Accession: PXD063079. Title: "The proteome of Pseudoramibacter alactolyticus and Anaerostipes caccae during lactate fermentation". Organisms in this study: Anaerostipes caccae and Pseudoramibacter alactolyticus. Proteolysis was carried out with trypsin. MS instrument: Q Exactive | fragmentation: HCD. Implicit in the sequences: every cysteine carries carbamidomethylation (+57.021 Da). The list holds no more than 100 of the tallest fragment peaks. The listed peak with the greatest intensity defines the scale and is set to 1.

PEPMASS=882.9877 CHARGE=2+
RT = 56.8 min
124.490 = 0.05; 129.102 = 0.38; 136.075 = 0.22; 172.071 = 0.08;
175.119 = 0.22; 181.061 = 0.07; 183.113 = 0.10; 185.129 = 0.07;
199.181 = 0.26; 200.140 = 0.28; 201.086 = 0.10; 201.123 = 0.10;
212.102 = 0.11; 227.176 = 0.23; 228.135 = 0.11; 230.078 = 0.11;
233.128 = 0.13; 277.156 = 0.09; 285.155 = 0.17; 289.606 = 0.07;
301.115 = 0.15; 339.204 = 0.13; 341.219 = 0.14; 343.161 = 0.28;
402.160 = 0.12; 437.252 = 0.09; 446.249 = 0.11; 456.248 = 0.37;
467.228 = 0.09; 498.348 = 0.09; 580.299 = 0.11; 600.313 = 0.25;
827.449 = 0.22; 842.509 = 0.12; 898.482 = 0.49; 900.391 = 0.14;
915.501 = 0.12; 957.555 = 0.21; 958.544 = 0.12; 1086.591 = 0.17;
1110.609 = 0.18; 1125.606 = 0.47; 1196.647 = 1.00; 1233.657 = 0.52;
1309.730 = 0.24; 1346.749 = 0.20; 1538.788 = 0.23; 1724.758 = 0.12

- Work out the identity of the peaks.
  y1 +R = 175.119, y3 +YV = 437.252, y4 +Y = 600.313, y6 +NI = 827.449, y7 +A = 898.482, y9 +NL = 1125.606, y10 +A = 1196.647, y11 +I = 1309.730, y13 +ND = 1538.788, b2 +LI = 227.176, b3 +N = 341.219, b4 +D = 456.248, a2 = 199.181, int. IA = 185.129, int. IN-CO = 200.140, int. IN = 228.135, int. ND = 230.078, int. IY = 277.156, int. IND = 343.161, immonium Y = 136.075

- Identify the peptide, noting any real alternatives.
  {"LINDIANLANIYYVR": 0.99}

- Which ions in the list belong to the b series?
  b2, b3 and b4.